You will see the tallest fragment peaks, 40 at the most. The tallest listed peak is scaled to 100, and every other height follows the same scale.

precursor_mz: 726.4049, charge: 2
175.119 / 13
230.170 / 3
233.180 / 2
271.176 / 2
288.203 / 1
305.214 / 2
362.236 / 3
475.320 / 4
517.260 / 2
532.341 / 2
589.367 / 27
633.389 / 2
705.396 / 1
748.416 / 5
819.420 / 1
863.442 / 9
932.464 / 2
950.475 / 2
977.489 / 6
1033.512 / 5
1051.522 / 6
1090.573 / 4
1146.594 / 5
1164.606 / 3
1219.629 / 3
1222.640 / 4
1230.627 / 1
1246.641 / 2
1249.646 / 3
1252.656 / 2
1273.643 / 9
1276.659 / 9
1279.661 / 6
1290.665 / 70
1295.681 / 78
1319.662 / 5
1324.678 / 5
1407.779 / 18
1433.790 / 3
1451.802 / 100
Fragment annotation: {"175.119": "y1 +R", "288.203": "y2 +I", "589.367": "y5 +STL", "819.420": "y7 +DD", "977.489": "y9 +GT", "1090.573": "y10 +L", "362.236": "b1 +[+304.2071]-G", "475.320": "b2 +L", "532.341": "b3 +G", "633.389": "b4 +T", "748.416": "b5 +D", "863.442": "b6 +D", "950.475": "b7 +S", "1051.522": "b8 +T", "1164.606": "b9 +L", "271.176": "y2-NH3", "932.464": "b7-H2O", "1033.512": "b8-H2O", "1146.594": "b9-H2O", "1451.802": "prec", "305.214": "whole tag"}
Ranked matches:
1. [+304.2071]-GLGTDDSTLIR	99%
PTMs: a TMTpro tag on the N-terminus; Calculated monoisotopic mass: 1450.7952 Da; Precursor mass error: +0.0 ppm; Explained intensity: 47%; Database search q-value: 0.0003; Protein: Annexin A4 (Anxa4, P55260); Residues: 260-270; Precursor neutral mass: 1450.795 Da

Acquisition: This one is from Rattus norvegicus. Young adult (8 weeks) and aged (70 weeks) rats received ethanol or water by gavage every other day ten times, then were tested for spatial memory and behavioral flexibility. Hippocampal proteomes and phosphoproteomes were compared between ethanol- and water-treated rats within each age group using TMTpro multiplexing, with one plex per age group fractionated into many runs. Recorded for this sample: material: hippocampus; time: young adult (8 weeks old at start); tmt mix: ethanol gavage and water gavage rats; fraction: 19. Proteins were cut into peptides with trypsin. Measured on Q Exactive HF.